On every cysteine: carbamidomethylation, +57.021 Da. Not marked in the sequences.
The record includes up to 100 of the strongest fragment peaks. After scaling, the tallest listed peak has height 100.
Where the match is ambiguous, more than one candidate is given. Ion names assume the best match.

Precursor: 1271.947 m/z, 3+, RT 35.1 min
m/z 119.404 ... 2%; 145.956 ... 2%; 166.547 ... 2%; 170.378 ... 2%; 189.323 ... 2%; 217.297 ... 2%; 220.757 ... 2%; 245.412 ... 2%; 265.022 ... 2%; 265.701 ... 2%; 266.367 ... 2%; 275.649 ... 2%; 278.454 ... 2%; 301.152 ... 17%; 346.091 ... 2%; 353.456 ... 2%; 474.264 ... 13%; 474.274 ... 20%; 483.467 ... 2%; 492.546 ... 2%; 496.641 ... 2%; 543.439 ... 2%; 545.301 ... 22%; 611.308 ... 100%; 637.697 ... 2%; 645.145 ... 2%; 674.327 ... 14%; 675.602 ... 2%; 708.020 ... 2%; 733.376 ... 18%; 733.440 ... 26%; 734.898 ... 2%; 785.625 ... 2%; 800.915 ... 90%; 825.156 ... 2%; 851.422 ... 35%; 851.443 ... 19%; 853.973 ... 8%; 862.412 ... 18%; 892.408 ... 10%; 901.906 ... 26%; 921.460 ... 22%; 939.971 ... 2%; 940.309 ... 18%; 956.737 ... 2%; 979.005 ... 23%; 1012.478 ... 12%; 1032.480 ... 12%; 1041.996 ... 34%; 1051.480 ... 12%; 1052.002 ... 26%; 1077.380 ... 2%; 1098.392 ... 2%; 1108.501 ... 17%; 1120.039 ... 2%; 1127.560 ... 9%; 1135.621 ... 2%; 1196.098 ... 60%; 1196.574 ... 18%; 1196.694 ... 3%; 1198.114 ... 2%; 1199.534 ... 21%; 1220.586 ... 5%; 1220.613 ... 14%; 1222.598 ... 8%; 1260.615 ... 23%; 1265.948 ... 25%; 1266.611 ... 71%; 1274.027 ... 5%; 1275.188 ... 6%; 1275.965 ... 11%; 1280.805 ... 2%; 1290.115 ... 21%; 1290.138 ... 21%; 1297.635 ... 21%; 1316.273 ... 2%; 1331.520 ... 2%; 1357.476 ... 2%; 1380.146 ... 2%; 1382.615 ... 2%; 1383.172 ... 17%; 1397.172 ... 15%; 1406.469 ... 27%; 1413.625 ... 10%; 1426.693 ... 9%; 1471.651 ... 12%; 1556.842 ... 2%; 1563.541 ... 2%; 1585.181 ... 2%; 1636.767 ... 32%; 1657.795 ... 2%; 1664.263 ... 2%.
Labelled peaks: y4 (474.264), y5 (545.301), b7 (674.327), y7 (733.376), y16²⁺ (800.915), y17²⁺ (851.443), b9 (862.412), y9 (921.460), y20²⁺ (979.005), b11-H2O (1032.480), y12 (1220.613), b13 (1222.598), precursor-H2O³⁺ (1265.948)
Peptide call: TTSVPTSSTTSTATTSTTSGPGTTPSPVPTTSTTSAPTTR
Probability: 90%
Formula: C155H261N43O68
Monoisotopic mass: 3812.8287 Da
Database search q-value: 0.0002
Species: Homo sapiens
Precursor neutral mass: 3812.819 Da
Residues the ladder does not order: T1-S7, S8-T9, T10-A13, T14-G20, P21-T23, P25-V28, P29-T31, S32-T33, T34-S35, P37-R40

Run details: In terms of species, the sample is from Homo sapiens. Conditions of this sample: material: esophagogastric junction tissue. Proteins were proteolysed with trypsin. The measurements were made on autoflex.